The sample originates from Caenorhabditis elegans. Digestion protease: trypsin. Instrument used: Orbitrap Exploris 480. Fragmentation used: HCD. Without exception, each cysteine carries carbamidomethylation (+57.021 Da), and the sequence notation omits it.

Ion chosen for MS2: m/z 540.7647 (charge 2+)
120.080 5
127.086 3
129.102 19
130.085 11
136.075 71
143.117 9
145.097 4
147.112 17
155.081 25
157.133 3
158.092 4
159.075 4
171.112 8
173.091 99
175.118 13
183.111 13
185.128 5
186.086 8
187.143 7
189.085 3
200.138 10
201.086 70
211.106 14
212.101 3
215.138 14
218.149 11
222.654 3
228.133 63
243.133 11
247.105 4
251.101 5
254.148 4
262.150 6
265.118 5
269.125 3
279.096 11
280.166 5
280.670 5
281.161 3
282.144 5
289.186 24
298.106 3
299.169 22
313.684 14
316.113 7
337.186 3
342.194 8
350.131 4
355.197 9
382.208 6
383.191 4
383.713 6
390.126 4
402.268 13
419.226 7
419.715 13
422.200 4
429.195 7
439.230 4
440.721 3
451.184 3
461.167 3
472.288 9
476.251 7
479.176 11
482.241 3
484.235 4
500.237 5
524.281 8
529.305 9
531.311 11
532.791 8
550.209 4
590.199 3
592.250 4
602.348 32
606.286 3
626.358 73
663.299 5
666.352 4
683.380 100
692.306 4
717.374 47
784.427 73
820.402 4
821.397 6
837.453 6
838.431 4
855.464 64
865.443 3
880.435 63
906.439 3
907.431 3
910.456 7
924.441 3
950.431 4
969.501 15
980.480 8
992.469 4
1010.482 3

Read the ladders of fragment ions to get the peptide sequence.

The precursor at m/z 540.7647 with charge 2+ has a neutral mass of 1079.515 Da.

In the y series, reading runs from the C-terminus and begins at water plus a proton (19.018):
y1 147.112: +128.094 = K
y2 218.149: +71.037 = A
y3 289.186: +71.037 = A
y4 402.268: +113.082 = L/I
y5 531.311: +129.043 = E
y6 602.348: +71.037 = A
y7 717.374: +115.026 = D
y8 880.435: +163.061 = Y
Remaining mass between the last y ion and MH+: 200.09 = a gap, perhaps A + E

Stepping through the b ions from the N-terminus, beginning from a proton (1.007):
b2 201.086: +200.079 = a gap, perhaps A + E
b4 479.176: +278.090 = a gap, perhaps D + Y, or F + M, or M + M(+15.99)
b5 550.209: +71.033 = A

Putting the steps together: [200.079]YDAELAAK. This is not a full sequence. Any L could be I.

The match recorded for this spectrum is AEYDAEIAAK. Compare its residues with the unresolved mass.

200.079 = AE (calculated 200.080)
Total: 1079.514 Da calculated, 1079.515 Da from the precursor.

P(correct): 0.99
Assigned peaks: 129.102 is y1-H2O, 130.085 is y1-NH3, 136.075 is Imm-Y, 147.112 is y1, 173.091 is a2, 200.138 is y2-H2O, 201.086 is b2, 218.149 is y2, 289.186 is y3, 316.113 is internal DAE, 350.131 is internal YDA, 402.268 is y4, 429.195 is internal DAEI, 440.721 is y8²⁺, 461.167 is b4-H2O, 479.176 is b4, 531.311 is y5, 550.209 is b5, 602.348 is y6, 717.374 is y7, 880.435 is y8